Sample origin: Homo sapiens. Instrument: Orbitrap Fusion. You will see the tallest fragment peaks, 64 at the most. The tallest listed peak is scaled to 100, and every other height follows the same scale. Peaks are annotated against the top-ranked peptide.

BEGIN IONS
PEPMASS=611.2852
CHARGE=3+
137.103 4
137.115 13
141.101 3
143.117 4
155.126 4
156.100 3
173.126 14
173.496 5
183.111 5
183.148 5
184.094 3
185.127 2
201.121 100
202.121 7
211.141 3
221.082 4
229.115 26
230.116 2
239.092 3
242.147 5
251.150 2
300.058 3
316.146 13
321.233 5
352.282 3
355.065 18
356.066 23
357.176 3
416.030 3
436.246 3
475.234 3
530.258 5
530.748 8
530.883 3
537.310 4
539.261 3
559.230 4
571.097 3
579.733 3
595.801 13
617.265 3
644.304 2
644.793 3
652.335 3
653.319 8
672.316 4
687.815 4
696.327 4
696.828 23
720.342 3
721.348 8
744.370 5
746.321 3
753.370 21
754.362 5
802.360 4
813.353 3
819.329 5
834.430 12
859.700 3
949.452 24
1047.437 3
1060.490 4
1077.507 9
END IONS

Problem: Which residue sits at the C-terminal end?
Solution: The residue is lysine (K).

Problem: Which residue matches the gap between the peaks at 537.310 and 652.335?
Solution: With a residue mass of 115.027, aspartate (D) matches the gap of 115.025.

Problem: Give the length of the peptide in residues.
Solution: 15 residues long.

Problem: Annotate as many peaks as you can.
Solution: 155.126 is y1 +K[Label:13C(6)15N(2)]; 321.233 is y2 +R[Label:13C(6)15N(4)]; 537.310 is y4 +SE; 652.335 is y5 +D; 819.329 is y6 +S[Phospho]; 1047.437 is y8 +DI; 644.793 is y10++ +LQ; 802.360 is y13++ +LSD; 229.115 is b2 +DL; 137.115 is y1-H2O; 721.348 is y6-H3PO4; 834.430 is y7-H3PO4; 949.452 is y8-H3PO4; 475.234 is y8-H3PO4++; 1077.507 is y9-H3PO4; 539.261 is y9-H3PO4++; 579.733 is y9-NH3++; 595.801 is y10-H3PO4++; 653.319 is y11-H3PO4++; 696.828 is y12-H3PO4++; 753.370 is y13-H3PO4++; 201.121 is a2; 242.147 is LQ internal; 316.146 is LSD internal; 357.176 is DLQ internal; 202.121 is a2 isotope; 230.116 is b2 isotope

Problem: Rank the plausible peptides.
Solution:
#1 DLLSDLQDIS[Phospho]DSER[Label:13C(6)15N(4)]K[Label:13C(6)15N(2)]: 0.95

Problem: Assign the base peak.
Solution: The peak at m/z 201.121 is assigned to a2, which represents the first 2 residues (DL), charge 1+, minus CO.